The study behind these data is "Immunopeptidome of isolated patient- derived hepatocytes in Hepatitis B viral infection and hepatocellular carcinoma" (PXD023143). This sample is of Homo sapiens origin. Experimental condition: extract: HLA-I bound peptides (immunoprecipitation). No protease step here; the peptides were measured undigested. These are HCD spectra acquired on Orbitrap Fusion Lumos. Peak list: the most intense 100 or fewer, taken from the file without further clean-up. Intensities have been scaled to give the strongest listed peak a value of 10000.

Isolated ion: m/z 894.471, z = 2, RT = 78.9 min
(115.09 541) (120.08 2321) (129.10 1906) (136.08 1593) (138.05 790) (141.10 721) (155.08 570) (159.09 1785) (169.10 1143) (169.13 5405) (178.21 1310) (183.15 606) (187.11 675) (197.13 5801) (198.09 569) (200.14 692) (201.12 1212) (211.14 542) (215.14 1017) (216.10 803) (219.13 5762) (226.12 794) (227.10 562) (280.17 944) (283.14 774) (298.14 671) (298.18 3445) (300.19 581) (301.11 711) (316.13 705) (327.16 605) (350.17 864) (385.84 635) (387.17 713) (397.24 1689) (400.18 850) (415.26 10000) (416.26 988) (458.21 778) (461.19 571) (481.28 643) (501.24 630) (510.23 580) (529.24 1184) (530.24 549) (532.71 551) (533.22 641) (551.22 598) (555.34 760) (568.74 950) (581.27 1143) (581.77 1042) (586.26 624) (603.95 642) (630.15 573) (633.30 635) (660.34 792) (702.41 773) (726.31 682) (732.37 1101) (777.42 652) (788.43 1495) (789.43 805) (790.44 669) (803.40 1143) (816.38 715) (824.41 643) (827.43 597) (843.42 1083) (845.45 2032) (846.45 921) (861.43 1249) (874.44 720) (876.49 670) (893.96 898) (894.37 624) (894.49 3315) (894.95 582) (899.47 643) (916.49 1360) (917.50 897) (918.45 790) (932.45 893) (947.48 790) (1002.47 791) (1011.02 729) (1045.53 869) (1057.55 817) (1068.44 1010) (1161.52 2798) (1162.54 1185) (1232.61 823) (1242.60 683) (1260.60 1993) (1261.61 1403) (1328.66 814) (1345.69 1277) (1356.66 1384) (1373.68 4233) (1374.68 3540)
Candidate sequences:
  AAWEAGKFGNEVIPVTV | very high, 99%
Modifications: none
Explained intensity: 48%
From protein: Acetyl-CoA acetyltransferase, mitochondrial (ACAT1, P24752)
Organism: Homo sapiens
Order not fixed by the main ion series: A1-E4, K7-F8, N10-E11, P14-V15, T16-V17
Peak assignments: 115.09: a2, 120.08: imm F, 159.09: imm W, 201.12: y2-H2O, 219.13: y2, 280.17: PVT-H2O internal, 298.18: PVT internal, 300.19: y3-H2O, 301.11: GNE internal, 387.17: AWE internal, 397.24: y4-H2O, 400.18: GNEV internal, 415.26: y4, 416.26: y4 13C, 458.21: b4, 501.24: a5, 529.24: b5, 530.24: b5 13C, 581.27: b11++, 581.77: b11++ 13C, 586.26: b6, 843.42: b8-H2O, 861.43: b8, 918.45: b9, 1057.55: y10-NH3, 1161.52: b11, 1162.54: b11 13C, 1232.61: a12, 1242.60: b12-H2O, 1260.60: b12, 1261.61: b12 13C, 1345.69: a13, 1356.66: b13-NH3, 1373.68: b13, 1374.68: b13 13C